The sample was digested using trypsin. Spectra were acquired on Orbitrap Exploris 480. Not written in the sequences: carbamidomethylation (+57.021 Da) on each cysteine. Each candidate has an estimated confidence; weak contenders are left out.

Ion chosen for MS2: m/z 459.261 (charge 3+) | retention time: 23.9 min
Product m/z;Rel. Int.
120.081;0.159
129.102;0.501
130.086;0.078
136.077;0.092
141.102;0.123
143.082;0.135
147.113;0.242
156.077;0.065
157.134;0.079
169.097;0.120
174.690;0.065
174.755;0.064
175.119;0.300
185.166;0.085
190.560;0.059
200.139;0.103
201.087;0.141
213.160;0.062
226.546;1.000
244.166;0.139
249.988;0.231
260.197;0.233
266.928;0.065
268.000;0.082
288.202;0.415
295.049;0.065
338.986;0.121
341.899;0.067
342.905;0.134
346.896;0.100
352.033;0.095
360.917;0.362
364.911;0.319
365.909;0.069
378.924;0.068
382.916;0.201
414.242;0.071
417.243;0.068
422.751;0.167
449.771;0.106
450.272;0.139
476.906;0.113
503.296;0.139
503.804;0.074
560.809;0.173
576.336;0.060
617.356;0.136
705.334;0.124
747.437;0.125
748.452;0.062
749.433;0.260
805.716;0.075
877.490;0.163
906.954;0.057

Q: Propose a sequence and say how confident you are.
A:
1. AALDKQGFKIER (confidence 0.99)

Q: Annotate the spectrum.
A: 120.081 imm(F) | 143.082 b2 | 175.119 y1 | 417.243 y3 | 503.296 y8(2+) | 560.809 y9(2+) | 617.356 y10(2+) | 749.433 y6 | 877.490 y7

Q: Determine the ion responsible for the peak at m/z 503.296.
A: That peak, m/z 503.296, is y8(2+): the last 8 residues (KQGFKIER), charge 2+.

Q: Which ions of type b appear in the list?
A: b2.